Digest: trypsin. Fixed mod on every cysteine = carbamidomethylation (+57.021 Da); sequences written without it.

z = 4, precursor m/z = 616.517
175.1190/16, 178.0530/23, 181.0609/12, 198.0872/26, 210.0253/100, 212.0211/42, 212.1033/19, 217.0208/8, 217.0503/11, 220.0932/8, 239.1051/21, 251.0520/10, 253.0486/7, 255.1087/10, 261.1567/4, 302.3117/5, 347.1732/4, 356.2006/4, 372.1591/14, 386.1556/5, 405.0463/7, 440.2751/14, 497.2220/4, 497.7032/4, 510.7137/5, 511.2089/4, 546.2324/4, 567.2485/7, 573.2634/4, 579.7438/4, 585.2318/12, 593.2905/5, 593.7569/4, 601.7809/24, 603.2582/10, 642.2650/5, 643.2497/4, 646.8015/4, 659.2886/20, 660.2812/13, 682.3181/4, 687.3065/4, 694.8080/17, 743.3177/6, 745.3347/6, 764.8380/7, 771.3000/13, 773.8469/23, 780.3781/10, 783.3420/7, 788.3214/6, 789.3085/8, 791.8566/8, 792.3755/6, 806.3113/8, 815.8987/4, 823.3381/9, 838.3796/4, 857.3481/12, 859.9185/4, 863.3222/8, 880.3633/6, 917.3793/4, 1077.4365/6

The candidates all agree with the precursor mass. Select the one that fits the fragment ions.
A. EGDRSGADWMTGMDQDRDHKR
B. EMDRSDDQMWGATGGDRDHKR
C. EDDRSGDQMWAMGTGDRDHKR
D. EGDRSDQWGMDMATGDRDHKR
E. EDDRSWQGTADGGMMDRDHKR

E, EDDRSWQGTADGGMMDRDHKR. Matches among the b and y ions: 7 for A, 3 for B, 3 for C, 7 for D and 12 for E.

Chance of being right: 0.99
Peak labels:
175.1190,y1 +R
440.2751,y3 +HK
356.2006,y5^2 +RD
573.2634,y9^2
601.7809,y10^2 +G
659.2886,y11^2 +D
694.8080,y12^2 +A
745.3347,y13^2 +T
497.2220,y13^3
773.8469,y14^2 +G
789.3085,b6
917.3793,b7 +Q
764.8380,y14-18^2
585.2318,b5-18
771.3000,b6-18
386.1556,b6-18^2